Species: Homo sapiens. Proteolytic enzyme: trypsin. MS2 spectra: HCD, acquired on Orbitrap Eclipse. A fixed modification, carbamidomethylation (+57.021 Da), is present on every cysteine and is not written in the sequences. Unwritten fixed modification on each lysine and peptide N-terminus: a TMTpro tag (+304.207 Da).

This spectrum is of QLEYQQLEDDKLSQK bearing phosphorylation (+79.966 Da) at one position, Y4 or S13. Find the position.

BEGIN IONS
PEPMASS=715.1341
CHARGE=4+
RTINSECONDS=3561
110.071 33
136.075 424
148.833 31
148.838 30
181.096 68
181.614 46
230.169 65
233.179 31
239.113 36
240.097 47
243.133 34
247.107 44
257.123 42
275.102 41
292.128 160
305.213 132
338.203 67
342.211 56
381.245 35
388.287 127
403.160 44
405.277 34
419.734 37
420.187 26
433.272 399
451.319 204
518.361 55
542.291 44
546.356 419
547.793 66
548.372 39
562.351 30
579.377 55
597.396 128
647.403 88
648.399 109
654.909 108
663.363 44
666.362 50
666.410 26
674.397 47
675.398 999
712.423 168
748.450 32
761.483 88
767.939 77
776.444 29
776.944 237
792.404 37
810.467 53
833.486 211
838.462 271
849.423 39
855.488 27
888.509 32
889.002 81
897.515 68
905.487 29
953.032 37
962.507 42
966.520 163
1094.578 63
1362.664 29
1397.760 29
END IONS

The site is S13, and the peptide is written QLEYQQLEDDKLS[+79.9663]QK. What is seen for b4 at 838.462, b5 at 966.520 and b6 at 1094.578 fits S13 and does not fit Y4.

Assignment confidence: 0.99
Fragment annotation:
- y1, 451.319
- y2, 579.377
- b1, 433.272
- b2, 546.356
- b3, 675.398
- b4, 838.462
- b5, 966.520
- b6, 1094.578
- y2-NH3, 562.351
- y3-H3PO4, 648.399
- y4-H3PO4, 761.483
- y4-H3PO4++, 381.245
- y5-H3PO4++, 597.396
- y6-H3PO4++, 654.909
- y7-H3PO4++, 712.423
- y8-H3PO4++, 776.944
- y9-H3PO4++, 833.486
- y10-H3PO4++, 897.515
- a1, 405.277
- a2, 518.361
- a3, 647.403
- a4, 810.467
- internal LE, 243.133
- internal QQ, 257.123
- internal YQ, 292.128
- internal YQQ, 420.187
- internal DDK, 663.363
- internal DDKL, 776.444
- internal EDDK, 792.404
- Y immonium, 136.075
- intact tag, 305.213